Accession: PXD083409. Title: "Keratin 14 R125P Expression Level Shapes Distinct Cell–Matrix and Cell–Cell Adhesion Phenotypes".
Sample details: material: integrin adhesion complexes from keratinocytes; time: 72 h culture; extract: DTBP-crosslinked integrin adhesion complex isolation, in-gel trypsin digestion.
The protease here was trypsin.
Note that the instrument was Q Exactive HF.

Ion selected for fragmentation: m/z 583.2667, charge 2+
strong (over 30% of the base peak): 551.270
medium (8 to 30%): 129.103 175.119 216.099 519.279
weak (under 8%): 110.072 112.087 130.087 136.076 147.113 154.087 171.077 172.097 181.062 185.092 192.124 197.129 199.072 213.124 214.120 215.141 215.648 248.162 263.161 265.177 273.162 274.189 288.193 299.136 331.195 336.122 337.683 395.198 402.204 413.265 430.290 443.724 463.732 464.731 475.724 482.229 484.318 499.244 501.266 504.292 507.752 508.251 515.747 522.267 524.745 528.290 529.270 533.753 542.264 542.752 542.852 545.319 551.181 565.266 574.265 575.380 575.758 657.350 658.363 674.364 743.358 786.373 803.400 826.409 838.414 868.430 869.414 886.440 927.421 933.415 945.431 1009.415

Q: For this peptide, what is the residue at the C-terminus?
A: Arginine, symbol R.

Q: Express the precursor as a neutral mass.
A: 1164.519 Da, calculated as (m/z − 1.00728) × 2.

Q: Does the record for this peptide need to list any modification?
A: Yes. Modification entry: oxidation on M3.

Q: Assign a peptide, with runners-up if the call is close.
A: SQM[Oxidation]EEDVRR (99%)

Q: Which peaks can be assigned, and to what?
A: 551.270 p-64(2+); 175.119 y1; 216.099 b2; 430.290 y3; 443.724 y7-64(2+); 927.421 b8-64; 786.373 y6-17; 886.440 y7-64; 112.087 imm. R-17; 574.265 p-18(2+); 933.415 y7-17; 528.290 y4-17; 337.683 y5(2+); 299.136 b3-64; 199.072 b2-17; 413.265 y3-17; 545.319 y4; 674.364 y5; 803.400 y6; 402.204 y6(2+); 475.724 y7(2+); 273.162 y4(2+)